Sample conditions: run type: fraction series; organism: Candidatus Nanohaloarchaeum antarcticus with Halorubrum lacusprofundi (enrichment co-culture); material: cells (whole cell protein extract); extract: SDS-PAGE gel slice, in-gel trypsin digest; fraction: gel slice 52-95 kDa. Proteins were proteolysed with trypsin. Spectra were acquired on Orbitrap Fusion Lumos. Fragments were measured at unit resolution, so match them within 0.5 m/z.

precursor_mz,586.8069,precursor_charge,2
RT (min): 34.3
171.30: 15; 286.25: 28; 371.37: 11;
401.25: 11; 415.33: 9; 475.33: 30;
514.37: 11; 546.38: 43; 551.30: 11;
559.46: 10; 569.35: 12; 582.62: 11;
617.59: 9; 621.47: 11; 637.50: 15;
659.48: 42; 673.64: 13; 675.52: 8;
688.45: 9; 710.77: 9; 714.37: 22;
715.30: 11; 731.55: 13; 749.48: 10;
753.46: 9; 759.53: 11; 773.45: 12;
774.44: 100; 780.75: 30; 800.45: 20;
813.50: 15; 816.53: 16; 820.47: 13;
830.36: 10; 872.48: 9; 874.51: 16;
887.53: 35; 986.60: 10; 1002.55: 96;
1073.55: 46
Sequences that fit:
#1 VADIDLAGWGR | 99%
Calculated mass: 1171.5986 Da | Explained intensity: 57% | Bond coverage: 7 of 10
Peak assignments:
- 171.30: b2
- 286.25: b3
- 371.37: a4
- 401.25: y3-17
- 475.33: y4
- 514.37: b5
- 546.38: y5
- 659.48: y6
- 774.44: y7
- 887.53: y8
- 1002.55: y9
- 1073.55: y10